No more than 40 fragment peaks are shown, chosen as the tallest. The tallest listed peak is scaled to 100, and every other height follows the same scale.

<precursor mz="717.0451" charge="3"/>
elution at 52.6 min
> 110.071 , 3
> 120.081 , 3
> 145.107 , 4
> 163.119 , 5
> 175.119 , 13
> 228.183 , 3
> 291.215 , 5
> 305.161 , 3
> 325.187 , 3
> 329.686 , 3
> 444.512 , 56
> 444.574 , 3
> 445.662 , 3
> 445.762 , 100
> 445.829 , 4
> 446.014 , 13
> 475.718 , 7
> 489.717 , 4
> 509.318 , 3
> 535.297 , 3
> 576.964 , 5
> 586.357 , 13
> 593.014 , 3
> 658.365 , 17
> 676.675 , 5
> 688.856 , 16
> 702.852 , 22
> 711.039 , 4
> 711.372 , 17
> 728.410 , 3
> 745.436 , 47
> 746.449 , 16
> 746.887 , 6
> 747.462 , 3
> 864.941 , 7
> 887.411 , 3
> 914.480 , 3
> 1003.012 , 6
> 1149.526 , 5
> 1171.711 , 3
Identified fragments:
y1 +R: 175.119
y4 +NVF: 535.297
y6 +PL: 745.436
y7²⁺ +K[+144.1021]: 509.318
y9 +PG: 1171.711
y9²⁺: 586.357
b4: 658.365
b4²⁺: 329.686
b6²⁺ +C[+57.0215]C[+57.0215]: 489.717
b9²⁺ +PGK[+144.1021]: 702.852
b12²⁺ +PLN: 864.941
b13²⁺ +V: 914.480
y2-NH3: 305.161
y6-NH3: 728.410
p-H2O³⁺: 711.039
p-NH3³⁺: 711.372
PLN internal: 325.187
imm. F: 120.081
cleaved tag: 145.107
y6+i: 746.449
y6+2i: 747.462
Assignment: [+144.1021]-IREDC[+57.0215]C[+57.0215]PGK[+144.1021]PLNVFR, probability 99%
Explained intensity: 44%; Backbone bonds with an ion: 8 of 14; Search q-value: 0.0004; Source protein: Leucine--tRNA ligase, cytoplasmic (LARS1, Q9P2J5); Position in protein: 1048-1062; Organism: Homo sapiens; Precursor neutral mass: 2148.113 Da

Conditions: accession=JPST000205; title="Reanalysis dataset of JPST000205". Taxonomy: Homo sapiens. Peptides were generated by digestion with trypsin. Acquisition instrument: LTQ Orbitrap Velos.